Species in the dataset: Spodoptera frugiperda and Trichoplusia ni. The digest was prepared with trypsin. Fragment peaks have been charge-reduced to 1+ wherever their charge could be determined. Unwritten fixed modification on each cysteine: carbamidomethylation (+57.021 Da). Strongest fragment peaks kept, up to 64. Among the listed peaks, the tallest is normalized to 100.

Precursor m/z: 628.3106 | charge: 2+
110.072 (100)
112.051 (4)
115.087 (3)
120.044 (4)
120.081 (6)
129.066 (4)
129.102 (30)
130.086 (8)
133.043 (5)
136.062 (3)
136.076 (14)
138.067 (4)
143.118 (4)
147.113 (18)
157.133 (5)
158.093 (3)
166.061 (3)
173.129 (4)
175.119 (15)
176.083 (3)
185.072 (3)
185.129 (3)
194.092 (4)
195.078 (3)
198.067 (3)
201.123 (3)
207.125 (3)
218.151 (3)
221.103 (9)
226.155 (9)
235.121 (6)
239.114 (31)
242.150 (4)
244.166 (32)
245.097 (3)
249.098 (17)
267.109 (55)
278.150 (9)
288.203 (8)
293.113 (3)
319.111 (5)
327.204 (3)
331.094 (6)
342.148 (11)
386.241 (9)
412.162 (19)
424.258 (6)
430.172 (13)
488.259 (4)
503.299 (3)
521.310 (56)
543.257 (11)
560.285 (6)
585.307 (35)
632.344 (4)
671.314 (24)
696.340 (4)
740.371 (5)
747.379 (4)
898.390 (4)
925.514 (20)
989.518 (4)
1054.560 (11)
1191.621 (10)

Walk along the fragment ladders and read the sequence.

The neutral mass is 1254.607 Da for the 2+ precursor at m/z 628.3106.

y ions: C-terminus first, starting mass water plus a proton (19.018):
y1 147.113: +128.095 = K
y2 244.166: +97.053 = P
y4 488.259: +244.093 = a gap, perhaps M(+15.99) + P
y5 585.307: +97.048 = P
y? 989.518: +404.211 = an unassigned stretch
Step from the last y ion to MH+: 266.10 = a gap, perhaps E + H

From the N-terminus, the b series, with one proton (1.007) as its origin:
b2 267.109: +266.102 = a gap, perhaps E + H
b3 430.172: +163.063 = Y
b4 543.257: +113.085 = L/I
b5 671.314: +128.057 = Q

These steps get as far as (266.102 Da)YLQP(244.093 Da)PK, leaving the gaps open. Leu and Ile weigh the same, so both are written L.

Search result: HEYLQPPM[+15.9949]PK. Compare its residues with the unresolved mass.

HE weighs 266.102, for the gap of 266.102.
PM[+15.9949] weighs 244.088, for the gap of 244.093.
Calculated mass 1254.607 Da; observed 1254.607 Da.

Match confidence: 0.99
Peaks accounted for: 110.072 imm H, 129.102 y1-H2O, 130.086 y1-NH3, 136.076 imm Y, 147.113 y1, 226.155 y2-H2O, 239.114 a2, 242.150 internal-LQ, 244.166 y2, 245.097 internal-PM[+15.9949], 249.098 b2-H2O, 267.109 b2, 293.113 internal-EY, 327.204 y3-CH4SO, 342.148 internal-PPM[+15.9949], 412.162 b3-H2O, 424.258 y4-CH4SO, 430.172 b3, 488.259 y4, 521.310 y5-CH4SO, 543.257 b4, 585.307 y5, 671.314 b5, 696.340 y6-NH3, 925.514 y8-CH4SO, 989.518 y8, 1054.560 y9-CH4SO